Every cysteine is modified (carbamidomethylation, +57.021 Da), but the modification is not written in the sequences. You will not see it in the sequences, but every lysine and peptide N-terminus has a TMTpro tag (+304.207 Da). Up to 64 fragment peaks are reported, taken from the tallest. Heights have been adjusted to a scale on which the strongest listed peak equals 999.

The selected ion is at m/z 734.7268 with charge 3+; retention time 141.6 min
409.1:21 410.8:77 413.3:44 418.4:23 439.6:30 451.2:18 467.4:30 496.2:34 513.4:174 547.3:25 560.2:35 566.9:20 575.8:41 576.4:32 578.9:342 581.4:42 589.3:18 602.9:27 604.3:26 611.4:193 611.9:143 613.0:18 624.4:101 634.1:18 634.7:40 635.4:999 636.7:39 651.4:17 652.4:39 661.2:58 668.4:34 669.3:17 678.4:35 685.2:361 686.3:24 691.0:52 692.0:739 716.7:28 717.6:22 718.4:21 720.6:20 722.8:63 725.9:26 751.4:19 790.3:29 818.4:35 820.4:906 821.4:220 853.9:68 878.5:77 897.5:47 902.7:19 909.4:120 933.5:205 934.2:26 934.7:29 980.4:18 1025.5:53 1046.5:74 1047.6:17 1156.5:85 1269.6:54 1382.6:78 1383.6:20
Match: LAMQ(deam)EFMILPVGASSFR (90%)
Mods: deamidation on Q4 | Molecular formula: C94[13C]7H161N21[15N]2O27S2 | Calculated monoisotopic mass: 2201.1549 Da | Bonds covered: 10 of 16 | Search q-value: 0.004 | Neutral mass: 2201.159 Da | Order not fixed by the main ion series: A2-E5, P10-V11, S15-R17
Assignments: y3 = 409.1, y8^2 = 410.8, b1 = 418.4, y9^2 = 467.4, y4 = 496.2, b6^2 = 513.4, b7^2 = 578.9, y6 = 624.4, b8^2 = 635.4, b9^2 = 692.0, b12^2 = 818.4, y8 = 820.4, y8 M+1 = 821.4, b13^2 = 853.9, b5 = 878.5, b14^2 = 897.5, y9 = 933.5, b6 = 1025.5, y10 = 1046.5, y10 M+1 = 1047.6, b7 = 1156.5, b8 = 1269.6, b9 = 1382.6, b9 M+1 = 1383.6

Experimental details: The sample was obtained from Mus musculus. Sample details: material: retina; mixed conditions: nine mouse strains at 4, 12 and 18 months, both sexes, plus pooled carrier channel. The digesting enzyme was trypsin. Acquisition: CID on Orbitrap Eclipse. The fragment scans are low resolution (about ±0.5 m/z).